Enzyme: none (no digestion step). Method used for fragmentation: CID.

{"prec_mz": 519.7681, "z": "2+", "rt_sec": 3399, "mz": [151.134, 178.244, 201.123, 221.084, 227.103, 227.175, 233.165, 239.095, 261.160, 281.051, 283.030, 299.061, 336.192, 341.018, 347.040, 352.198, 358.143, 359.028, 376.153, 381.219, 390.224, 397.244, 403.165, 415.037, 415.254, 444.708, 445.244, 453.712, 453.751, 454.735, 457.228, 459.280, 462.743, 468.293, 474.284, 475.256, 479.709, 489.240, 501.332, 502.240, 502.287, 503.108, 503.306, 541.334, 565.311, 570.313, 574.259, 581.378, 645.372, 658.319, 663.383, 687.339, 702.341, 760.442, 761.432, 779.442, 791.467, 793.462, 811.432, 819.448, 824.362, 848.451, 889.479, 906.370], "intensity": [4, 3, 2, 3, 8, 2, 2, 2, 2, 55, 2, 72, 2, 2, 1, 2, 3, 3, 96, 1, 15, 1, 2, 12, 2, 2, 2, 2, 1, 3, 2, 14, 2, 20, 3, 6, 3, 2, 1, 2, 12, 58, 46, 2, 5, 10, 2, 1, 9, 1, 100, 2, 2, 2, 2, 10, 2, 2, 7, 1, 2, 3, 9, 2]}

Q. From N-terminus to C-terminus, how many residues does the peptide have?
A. 9 amino acid residues.

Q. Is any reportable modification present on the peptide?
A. No modifications to list.

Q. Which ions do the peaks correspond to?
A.
663.383,b6
376.153,y3
889.479,b8
645.372,b6-H2O
358.143,y3-H2O
352.198,b3
445.244,b8++
760.442,b7
687.339,y6
489.240,y4

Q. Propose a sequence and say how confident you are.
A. THLPTIPEM
ID confidence: high, 99%

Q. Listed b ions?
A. b3, b6, b7 and b8.